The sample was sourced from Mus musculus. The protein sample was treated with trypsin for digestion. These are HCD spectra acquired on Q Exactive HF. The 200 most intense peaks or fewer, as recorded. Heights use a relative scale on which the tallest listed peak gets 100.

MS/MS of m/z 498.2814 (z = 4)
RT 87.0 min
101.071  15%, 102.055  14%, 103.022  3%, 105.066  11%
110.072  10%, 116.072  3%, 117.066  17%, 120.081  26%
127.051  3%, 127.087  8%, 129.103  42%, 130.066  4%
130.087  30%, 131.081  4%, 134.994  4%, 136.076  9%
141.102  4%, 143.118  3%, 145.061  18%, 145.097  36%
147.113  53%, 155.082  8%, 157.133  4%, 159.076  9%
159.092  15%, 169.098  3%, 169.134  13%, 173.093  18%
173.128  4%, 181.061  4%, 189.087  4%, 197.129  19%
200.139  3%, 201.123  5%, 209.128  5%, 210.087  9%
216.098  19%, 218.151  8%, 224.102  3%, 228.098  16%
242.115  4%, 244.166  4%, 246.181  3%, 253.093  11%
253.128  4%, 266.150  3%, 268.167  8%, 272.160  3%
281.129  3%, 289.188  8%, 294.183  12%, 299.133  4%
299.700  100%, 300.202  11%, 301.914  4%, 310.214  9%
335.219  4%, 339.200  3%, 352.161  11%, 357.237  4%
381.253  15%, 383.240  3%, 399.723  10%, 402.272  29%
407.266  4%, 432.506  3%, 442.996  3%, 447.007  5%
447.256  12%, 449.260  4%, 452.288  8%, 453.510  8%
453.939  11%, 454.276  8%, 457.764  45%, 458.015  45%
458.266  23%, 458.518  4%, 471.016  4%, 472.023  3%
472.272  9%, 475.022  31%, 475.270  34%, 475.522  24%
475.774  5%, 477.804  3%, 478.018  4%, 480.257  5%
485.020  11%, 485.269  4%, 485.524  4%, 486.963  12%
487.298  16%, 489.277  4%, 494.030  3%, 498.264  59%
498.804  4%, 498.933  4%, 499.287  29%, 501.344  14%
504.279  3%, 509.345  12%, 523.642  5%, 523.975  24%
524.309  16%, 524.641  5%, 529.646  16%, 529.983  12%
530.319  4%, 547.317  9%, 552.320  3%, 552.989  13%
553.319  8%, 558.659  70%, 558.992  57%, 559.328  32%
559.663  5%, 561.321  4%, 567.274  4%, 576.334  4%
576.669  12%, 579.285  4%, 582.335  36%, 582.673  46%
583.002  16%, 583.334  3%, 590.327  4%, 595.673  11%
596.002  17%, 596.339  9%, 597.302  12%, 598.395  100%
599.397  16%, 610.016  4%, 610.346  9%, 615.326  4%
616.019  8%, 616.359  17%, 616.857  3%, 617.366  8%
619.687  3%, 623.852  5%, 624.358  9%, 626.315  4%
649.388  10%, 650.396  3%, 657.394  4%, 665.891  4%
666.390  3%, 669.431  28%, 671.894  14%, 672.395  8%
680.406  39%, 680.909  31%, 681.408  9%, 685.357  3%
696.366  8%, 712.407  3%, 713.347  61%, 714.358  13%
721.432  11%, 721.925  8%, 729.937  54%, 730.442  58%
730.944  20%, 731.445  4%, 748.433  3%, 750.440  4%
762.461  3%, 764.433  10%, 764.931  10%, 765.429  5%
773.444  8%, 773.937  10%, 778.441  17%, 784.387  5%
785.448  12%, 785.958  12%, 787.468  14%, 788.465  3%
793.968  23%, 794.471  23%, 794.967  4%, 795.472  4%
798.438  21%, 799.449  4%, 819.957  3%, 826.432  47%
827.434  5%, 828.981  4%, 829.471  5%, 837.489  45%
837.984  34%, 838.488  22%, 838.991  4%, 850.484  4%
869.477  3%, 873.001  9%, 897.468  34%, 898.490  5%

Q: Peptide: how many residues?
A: It contains 18 residues.

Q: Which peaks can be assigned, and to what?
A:
* 147.113 = y1 +K
* 489.277 = y4 +GVW
* 680.406 = y11²⁺
* 453.939 = y11³⁺
* 729.937 = y12²⁺ +V
* 486.963 = y12³⁺
* 793.968 = y13²⁺ +Q
* 529.646 = y13³⁺
* 837.489 = y14²⁺ +S
* 558.659 = y14³⁺
* 873.001 = y15²⁺ +A
* 582.335 = y15³⁺
* 616.019 = y16³⁺ +T
* 145.061 = b2 +GS
* 829.471 = b16²⁺
* 129.103 = y1-H2O
* 130.087 = y1-NH3
* 671.894 = y11-NH3²⁺
* 721.432 = y12-NH3²⁺
* 785.448 = y13-NH3²⁺
* 828.981 = y14-NH3²⁺
* 127.051 = b2-H2O
* 228.098 = b3-H2O
* 299.133 = b4-H2O
* 117.066 = a2
* 494.030 = precursor-NH3⁴⁺
* 101.071 = imm Q
* 120.081 = imm F
* 159.092 = imm W
* 454.276 = y11³⁺ isotope
* 487.298 = y12³⁺ isotope
* 529.983 = y13³⁺ isotope
* 530.319 = y13³⁺ 2nd isotope
* 558.992 = y14³⁺ isotope
* 559.328 = y14³⁺ 2nd isotope
* 559.663 = y14³⁺ 3rd isotope
* 582.673 = y15³⁺ isotope
* 583.002 = y15³⁺ 2nd isotope
* 583.334 = y15³⁺ 3rd isotope
* 616.359 = y16³⁺ isotope
* 672.395 = y11-NH3²⁺ isotope
* 680.909 = y11²⁺ isotope
* 681.408 = y11²⁺ 2nd isotope
* 730.442 = y12²⁺ isotope
* 730.944 = y12²⁺ 2nd isotope
* 731.445 = y12²⁺ 3rd isotope
* 794.471 = y13²⁺ isotope
* 794.967 = y13²⁺ 2nd isotope
* 795.472 = y13²⁺ 3rd isotope
* 837.984 = y14²⁺ isotope
* 838.488 = y14²⁺ 2nd isotope
* 838.991 = y14²⁺ 3rd isotope

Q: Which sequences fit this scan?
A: GSTASQVLQRLGFRGVWK (firm, 99%)

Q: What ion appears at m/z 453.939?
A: The m/z 453.939 peak is y11³⁺, meaning the last 11 residues (LQRLGFRGVWK), charge 3+.